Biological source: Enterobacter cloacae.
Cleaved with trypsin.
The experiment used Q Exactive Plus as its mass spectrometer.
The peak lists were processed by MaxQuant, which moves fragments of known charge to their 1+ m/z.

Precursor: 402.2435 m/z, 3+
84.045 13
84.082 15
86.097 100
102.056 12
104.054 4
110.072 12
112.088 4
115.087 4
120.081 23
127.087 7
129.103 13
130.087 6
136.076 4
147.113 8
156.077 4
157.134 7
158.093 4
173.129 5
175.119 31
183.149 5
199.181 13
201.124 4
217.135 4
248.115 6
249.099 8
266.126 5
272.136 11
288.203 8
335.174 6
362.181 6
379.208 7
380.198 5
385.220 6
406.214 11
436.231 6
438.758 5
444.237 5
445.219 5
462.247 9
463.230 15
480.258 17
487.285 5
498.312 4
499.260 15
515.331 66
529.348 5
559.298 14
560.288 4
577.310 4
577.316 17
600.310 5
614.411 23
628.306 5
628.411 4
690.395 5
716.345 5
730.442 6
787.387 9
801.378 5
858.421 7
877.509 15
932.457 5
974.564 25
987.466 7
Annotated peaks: Q-NH3 immonium at 84.05, L/I immonium at 86.10, H immonium at 110.07, R-NH3 immonium at 112.09, y1-NH3 at 158.09, y1 at 175.12, b2-H2O at 248.12, b2-NH3 at 249.10, b2 at 266.13, y2-NH3 at 272.14, b3-NH3 at 362.18, b3 at 379.21, y3-NH3 at 385.22, b4-H2O at 462.25, b4-NH3 at 463.23, b4 at 480.26, y4 at 515.33, b5-H2O at 559.30, b5-NH3 at 560.29, b5 at 577.31, y5 at 628.41, b6 at 690.40
Top hit: QHITPILINR
Confidence in the match: 99%
Next best: none in contention
PTMs: none; Chemical formula: C54H93N17O14; Monoisotopic mass: 1203.7088 Da; Matched intensity: 50%; Bond coverage: 6 of 9; Order not shown by the fragments: Q1-H2, L7-N9